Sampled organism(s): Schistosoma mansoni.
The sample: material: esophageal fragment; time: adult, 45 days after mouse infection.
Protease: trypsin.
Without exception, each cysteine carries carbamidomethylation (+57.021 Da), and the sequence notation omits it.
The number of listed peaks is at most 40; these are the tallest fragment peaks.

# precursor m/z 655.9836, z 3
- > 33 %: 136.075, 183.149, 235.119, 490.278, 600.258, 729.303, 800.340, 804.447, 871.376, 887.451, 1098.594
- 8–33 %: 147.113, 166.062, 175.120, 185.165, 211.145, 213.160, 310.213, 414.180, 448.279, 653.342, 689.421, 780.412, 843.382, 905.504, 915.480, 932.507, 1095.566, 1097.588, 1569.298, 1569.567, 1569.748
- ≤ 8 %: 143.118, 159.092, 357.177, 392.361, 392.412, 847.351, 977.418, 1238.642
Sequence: M[Oxidation]IGNWE[Dehydrated]AAYQDLQTSLK (prob. 45%)
Observed mass: 1964.929 Da
What each peak is: 147.113: y1 +K; 448.279: y4 +TSL; 689.421: y6 +LQ; 804.447: y7 +D; 932.507: y8 +Q; 1095.566: y9 +Y; 729.303: b6; 800.340: b7 +A; 871.376: b8 +A; 915.480: y8-NH3; 414.180: b4-H2O; 600.258: b5-H2O; 843.382: a8; 357.177: int QDL; 136.075: Imm-Y; 159.092: Imm-W